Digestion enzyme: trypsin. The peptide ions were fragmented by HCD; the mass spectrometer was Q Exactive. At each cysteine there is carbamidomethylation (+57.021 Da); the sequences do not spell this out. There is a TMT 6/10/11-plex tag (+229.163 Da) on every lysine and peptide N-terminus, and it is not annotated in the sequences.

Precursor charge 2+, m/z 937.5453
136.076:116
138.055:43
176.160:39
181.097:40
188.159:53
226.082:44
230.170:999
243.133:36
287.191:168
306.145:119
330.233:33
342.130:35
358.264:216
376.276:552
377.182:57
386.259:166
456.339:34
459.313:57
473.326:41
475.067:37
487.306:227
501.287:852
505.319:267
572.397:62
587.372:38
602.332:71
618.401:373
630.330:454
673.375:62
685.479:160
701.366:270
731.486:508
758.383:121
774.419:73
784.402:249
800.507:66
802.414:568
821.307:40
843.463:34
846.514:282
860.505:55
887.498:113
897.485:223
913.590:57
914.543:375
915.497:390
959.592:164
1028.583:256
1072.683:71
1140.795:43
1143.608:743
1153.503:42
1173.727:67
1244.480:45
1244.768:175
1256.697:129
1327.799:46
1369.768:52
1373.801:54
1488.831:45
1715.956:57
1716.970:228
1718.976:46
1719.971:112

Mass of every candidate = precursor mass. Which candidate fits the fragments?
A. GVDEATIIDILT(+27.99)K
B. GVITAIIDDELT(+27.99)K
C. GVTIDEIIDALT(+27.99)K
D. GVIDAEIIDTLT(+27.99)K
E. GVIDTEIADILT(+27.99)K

Option: A; peptide: GVDEATIIDILT(+27.99)K.

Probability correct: 0.90
Fragment assignments: y1 376.276 | y2 505.319 | y3 618.401 | y4 731.486 | y5 846.514 | y6 959.592 | y7 1072.683 | y8 1173.727 | y8++ 587.372 | y9 1244.768 | y10 1373.801 | y11 1488.831 | b1 287.191 | b2 386.259 | b3 501.287 | b4 630.330 | b5 701.366 | b6 802.414 | b7 915.497 | b8 1028.583 | b9 1143.608 | b10 1256.697 | b11 1369.768 | y2-H2O 487.306 | b6-H2O 784.402 | b7-H2O 897.485 | a2 358.264 | a4 602.332 | a5 673.375 | a6 774.419 | a7 887.498 | int LT(+27.99) 243.133 | cleaved tag 230.170